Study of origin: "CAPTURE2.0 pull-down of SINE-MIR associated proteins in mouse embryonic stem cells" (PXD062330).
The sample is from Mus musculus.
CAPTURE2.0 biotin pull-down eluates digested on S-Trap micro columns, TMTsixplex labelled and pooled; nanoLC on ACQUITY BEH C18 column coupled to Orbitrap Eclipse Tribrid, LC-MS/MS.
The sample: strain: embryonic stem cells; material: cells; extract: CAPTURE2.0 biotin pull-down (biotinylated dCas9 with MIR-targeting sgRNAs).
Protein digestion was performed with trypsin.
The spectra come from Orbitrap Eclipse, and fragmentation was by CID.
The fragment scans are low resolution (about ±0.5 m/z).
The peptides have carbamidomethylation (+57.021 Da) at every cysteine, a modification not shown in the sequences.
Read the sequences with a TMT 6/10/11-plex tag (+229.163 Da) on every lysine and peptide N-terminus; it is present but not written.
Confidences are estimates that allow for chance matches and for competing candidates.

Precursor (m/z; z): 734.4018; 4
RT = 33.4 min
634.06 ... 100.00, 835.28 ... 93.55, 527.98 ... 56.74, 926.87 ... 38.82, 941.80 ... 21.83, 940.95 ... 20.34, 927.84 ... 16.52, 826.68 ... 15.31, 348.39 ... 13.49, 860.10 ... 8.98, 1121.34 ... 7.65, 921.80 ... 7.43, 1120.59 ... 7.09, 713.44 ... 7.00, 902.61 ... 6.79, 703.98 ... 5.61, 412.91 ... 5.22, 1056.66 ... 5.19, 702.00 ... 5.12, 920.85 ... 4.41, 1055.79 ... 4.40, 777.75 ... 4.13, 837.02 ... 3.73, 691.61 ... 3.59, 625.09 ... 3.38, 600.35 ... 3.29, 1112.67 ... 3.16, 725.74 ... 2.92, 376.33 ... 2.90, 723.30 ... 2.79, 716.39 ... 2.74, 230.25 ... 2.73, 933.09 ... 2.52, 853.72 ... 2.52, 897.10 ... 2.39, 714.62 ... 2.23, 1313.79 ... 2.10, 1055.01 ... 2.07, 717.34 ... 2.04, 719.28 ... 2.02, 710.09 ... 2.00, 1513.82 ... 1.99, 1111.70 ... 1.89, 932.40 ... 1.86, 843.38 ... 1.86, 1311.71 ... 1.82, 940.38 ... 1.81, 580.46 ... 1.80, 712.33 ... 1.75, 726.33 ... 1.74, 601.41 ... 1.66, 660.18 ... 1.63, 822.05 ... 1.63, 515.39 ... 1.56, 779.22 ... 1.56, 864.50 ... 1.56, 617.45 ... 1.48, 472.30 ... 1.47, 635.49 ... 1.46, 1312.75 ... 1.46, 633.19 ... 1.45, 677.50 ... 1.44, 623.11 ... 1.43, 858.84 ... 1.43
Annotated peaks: y1+ +K = 376.33 | y3++ +YR = 348.39 | y4++ +E = 412.91 | y6++ +TE = 527.98 | y8++ +PD = 634.06 | y9++ +D = 691.61 | y13+++ = 703.98 | b3+ +NQQ = 600.35 | b4+ +L = 713.44 | b5+ +I = 826.68 | b9++ = 777.75 | b10++ +D = 835.28 | b15++ = 1120.59 | b12++ or b6+ = 940.95 | b3+ 13C = 601.41 | b4+ 13C = 714.62
First choice: NQQLINQQKDPDTEEYRK (very strong)
PTMs: only the fixed ones
Formula: C118[13C]12H211N32[15N]3O41
Calculated monoisotopic mass: 2933.5815 Da
Explained intensity: 63%
Bond coverage: 9 of 17
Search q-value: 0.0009
Organism: Mus musculus
Neutral mass: 2933.578 Da